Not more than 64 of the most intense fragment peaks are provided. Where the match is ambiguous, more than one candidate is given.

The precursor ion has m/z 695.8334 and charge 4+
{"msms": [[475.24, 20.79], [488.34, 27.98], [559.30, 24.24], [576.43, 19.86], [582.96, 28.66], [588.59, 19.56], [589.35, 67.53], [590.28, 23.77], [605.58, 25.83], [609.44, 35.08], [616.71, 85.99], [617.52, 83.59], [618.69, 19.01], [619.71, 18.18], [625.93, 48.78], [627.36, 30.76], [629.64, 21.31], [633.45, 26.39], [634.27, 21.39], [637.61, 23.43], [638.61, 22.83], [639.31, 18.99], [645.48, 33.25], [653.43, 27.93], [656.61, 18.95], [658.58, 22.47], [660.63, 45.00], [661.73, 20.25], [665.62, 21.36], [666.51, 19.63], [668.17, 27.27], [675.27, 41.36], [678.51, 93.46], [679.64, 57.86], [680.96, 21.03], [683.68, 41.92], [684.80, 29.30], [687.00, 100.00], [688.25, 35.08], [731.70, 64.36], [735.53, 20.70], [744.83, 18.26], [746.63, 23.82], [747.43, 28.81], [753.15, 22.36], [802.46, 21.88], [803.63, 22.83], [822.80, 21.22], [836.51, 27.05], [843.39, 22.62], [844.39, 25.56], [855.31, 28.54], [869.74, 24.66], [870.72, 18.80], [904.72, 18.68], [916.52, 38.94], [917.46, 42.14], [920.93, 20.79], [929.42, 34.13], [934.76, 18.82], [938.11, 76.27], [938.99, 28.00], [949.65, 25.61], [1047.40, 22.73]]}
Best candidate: SEAQGATKPSNM[Oxidation]DTAPTQFNVTDVVR (probable)
Calculated mass: 2779.3083 Da | Explained intensity: 13% | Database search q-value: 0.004 | Stretches of unproven order: S1-T7, K8-Q18, D23-R26
Assigned peaks: y4+ = 488.34 | y5+ = 589.35 | y6+ = 688.25 | y7+ = 802.46 | y8+ = 949.65 | b7+ = 645.48 | b18++ = 916.52 | y5+ iso1 = 590.28

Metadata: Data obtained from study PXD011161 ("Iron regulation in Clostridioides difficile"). Organism: Clostridioides difficile 050-P50-2011. Sample details: material: cells (cytoplasmic proteome); genotype: wild type; treatment: low iron; dose: 0.2 µM iron; time: exponential growth phase; medium: Clostridium difficile minimal medium (CDMM). The protease used was trypsin. Instrument and fragmentation method: LTQ Orbitrap Elite, CID. MS2 resolution: low (0.5 m/z tolerance).